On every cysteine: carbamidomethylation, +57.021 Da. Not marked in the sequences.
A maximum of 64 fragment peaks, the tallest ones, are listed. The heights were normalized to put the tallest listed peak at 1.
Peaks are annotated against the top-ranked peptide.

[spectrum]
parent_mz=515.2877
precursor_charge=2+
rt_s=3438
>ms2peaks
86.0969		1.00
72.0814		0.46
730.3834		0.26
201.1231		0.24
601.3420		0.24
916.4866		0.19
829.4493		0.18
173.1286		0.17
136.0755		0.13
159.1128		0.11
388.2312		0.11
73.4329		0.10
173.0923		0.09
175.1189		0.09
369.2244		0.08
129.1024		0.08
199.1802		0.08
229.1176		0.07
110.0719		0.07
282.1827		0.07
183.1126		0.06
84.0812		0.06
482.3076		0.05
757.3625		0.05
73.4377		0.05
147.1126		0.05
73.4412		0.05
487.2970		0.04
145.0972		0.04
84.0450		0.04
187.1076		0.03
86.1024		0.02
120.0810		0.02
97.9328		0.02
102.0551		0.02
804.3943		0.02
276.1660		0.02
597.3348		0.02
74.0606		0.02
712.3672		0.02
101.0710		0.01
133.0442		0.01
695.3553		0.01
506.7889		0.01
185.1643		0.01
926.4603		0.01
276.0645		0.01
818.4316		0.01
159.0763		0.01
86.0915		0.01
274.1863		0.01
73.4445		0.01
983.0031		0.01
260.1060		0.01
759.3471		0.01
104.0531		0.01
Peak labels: 175.1189 y1 +R; 274.1863 y2 +V; 388.2312 y3 +N; 487.2970 y4 +V; 601.3420 y5 +N; 730.3834 y6 +E; 829.4493 y7 +V; 916.4866 y8 +S; 201.1231 b2 +IS; 712.3672 y6-H2O; 183.1126 b2-H2O; 282.1827 b3-H2O; 173.1286 a2; 159.1128 internal-SV-CO; 187.1076 internal-SV; 229.1176 internal-VE; 72.0814 imm V; 84.0450 imm E-H2O; 86.0969 imm L/I; 102.0551 imm E
Peptide call: ISVENVNVR
Match probability: 99%
Modified residues: none | Precursor mass error: -0.6 ppm | Protein match: Cadherin domain-containing protein (NEMVEDRAFT_v1g167342, A7S7D3) | Position in protein: 323-331 | Organism: Nematostella vectensis | Precursor neutral mass: 1028.561 Da | Order taken from the database: none

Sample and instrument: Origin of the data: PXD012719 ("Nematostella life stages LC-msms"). Biological source: Nematostella vectensis. Protein digestion was performed with trypsin. Instrument = Q Exactive; fragmentation = HCD.